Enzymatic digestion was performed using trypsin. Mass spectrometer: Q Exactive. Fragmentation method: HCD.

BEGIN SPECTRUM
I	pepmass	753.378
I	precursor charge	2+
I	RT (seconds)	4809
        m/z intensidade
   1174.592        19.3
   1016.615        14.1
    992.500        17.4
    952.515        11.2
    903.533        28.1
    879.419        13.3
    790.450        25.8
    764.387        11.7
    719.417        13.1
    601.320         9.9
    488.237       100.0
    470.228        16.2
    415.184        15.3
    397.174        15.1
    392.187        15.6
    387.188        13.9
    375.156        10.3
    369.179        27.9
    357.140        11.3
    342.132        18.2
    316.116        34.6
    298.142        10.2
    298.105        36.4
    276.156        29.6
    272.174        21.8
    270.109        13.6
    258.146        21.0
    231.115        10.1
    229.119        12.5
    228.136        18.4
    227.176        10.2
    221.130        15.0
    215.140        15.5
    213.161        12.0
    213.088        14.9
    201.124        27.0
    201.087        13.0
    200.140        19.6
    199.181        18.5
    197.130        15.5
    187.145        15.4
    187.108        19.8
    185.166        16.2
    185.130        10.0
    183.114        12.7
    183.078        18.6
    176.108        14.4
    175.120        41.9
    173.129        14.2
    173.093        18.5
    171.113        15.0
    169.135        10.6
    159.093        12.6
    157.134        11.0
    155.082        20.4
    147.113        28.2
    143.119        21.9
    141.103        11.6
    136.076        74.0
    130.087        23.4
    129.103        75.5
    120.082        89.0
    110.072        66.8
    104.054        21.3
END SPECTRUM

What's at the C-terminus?
Residue: lysine (K).

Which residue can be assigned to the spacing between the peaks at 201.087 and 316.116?
A residue mass of 115.027, that of aspartate (D), matches the observed gap of 115.029.

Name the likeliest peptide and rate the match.
EADVVLDYLPDEK
Certainty: 99%
Not ruled out: none

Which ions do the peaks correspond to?
y1 = 147.113 | y2 = 276.156 | y4 = 488.237 | y5 = 601.320 | y6 = 764.387 | y7 = 879.419 | y8 = 992.500 | b2 = 201.087 | b3 = 316.116 | b4 = 415.184 | y1-18 = 129.103 | y1-17 = 130.087 | y2-18 = 258.146 | y4-18 = 470.228 | b2-18 = 183.078 | b3-18 = 298.105 | b4-18 = 397.174 | a2 = 173.093 | a4 = 387.188 | internal PDE = 342.132 | imm(Y) = 136.076

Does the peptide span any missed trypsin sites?
Zero.

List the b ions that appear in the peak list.
b2, b3 and b4.